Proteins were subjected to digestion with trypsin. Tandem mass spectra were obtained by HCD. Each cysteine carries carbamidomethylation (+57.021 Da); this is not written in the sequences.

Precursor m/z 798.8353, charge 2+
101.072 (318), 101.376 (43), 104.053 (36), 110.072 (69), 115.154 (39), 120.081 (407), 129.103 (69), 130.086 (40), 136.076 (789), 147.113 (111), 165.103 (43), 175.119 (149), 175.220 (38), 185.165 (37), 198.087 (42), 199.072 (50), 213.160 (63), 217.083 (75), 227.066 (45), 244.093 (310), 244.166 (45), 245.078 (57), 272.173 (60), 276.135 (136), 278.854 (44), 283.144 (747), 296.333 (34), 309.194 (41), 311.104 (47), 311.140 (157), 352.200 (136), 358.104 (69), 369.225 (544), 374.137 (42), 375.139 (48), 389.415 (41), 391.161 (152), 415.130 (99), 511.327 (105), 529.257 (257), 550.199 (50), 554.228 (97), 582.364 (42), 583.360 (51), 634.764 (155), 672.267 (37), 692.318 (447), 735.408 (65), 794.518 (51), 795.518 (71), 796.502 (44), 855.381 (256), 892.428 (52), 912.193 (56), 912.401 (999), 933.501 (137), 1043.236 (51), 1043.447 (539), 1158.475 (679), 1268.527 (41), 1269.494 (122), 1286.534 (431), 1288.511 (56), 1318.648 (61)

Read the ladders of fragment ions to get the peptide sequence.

The neutral mass calculated from the precursor m/z 798.8353 and charge 2+ is 1595.656 Da.

Series: y; read from: C-terminus; start: water plus a proton (19.018):
y1 175.119: +156.101 = R
y2 272.173: +97.054 = P
y3 369.225: +97.052 = P
y4 529.257: +160.032 = C(+57.02)
y5 692.318: +163.061 = Y
y6 855.381: +163.063 = Y
y7 912.401: +57.020 = G
y8 1043.447: +131.046 = M
y9 1158.475: +115.028 = D
y10 1286.534: +128.059 = Q
From the end of the y ladder to the whole peptide (MH+): 310.13 = a gap that may be F + Y (this step gives no order)

b ladder as read from the N-terminus, with a proton (1.007) as the base:
b2 311.140: +310.133 = a gap that may be F + Y (this step gives no order)
b4 554.228: +243.088 = a gap that may be D + Q, or E + N, or G + W (this step gives no order)

These singly charged ions give only part of the sequence: [310.133]QDMGYYCPPR.

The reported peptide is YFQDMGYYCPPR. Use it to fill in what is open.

310.133 = YF (calculated 310.132)
Total: 1595.654 Da calculated, 1595.656 Da from the precursor.

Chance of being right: 99%
Ion assignments:
101.072 → Q immonium
104.053 → M immonium
120.081 → F immonium
136.076 → Y immonium
175.119 → y1
244.093 → internal QD
272.173 → y2
276.135 → internal FQ
283.144 → a2
311.140 → b2
352.200 → y3-NH3
369.225 → y3
391.161 → internal FQD
529.257 → y4
554.228 → b4
634.764 → y10-H2O(2+)
692.318 → y5
855.381 → y6
912.401 → y7
1043.447 → y8
1158.475 → y9
1268.527 → y10-H2O
1269.494 → y10-NH3
1286.534 → y10